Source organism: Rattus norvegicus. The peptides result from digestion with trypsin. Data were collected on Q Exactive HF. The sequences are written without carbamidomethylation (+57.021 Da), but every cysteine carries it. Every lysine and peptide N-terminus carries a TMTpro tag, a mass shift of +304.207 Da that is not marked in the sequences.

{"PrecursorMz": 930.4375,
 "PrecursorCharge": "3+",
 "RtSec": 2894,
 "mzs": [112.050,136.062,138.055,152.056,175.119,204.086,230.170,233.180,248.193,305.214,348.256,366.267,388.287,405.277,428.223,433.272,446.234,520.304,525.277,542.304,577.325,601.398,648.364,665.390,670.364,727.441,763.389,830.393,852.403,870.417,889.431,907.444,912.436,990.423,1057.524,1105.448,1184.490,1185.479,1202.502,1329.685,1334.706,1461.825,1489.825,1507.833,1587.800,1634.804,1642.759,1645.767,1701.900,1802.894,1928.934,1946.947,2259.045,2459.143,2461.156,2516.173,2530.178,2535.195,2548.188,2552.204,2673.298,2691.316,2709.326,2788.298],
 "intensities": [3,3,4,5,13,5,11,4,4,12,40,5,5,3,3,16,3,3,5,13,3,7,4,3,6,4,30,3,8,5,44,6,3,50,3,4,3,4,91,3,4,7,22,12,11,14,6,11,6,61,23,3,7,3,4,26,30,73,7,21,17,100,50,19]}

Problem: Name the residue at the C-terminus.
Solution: Arginine, R.

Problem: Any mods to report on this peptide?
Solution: Reportable modification: yes; phosphorylation on S7.

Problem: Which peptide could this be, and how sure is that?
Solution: QSGADGS(+79.97)PAKPDCCGAPNGVR (99%)

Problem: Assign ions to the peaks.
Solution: 175.119 y1 | 305.214 cleaved tag | 405.277 a1 | 428.223 y4-17 | 433.272 b1 | 520.304 b2 | 525.277 y5-17 | 542.304 y5 | 577.325 b3 | 601.398 internal-PAK | 648.364 b4 | 670.364 y7 | 763.389 b5 | 830.393 y8 | 889.431 b7-98 | 990.423 y9 | 1057.524 b9-98 | 1105.448 y10 | 1184.490 y11-18 | 1185.479 y11-17 | 1202.502 y11 | 1489.825 b10-98 | 1587.800 b10 | 1634.804 y12 | 1701.900 b12-98 | 1802.894 y14 | 1928.934 y16-98 | 2259.045 y20-98

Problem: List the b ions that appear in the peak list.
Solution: b1, b2, b3, b4, b5 and b10.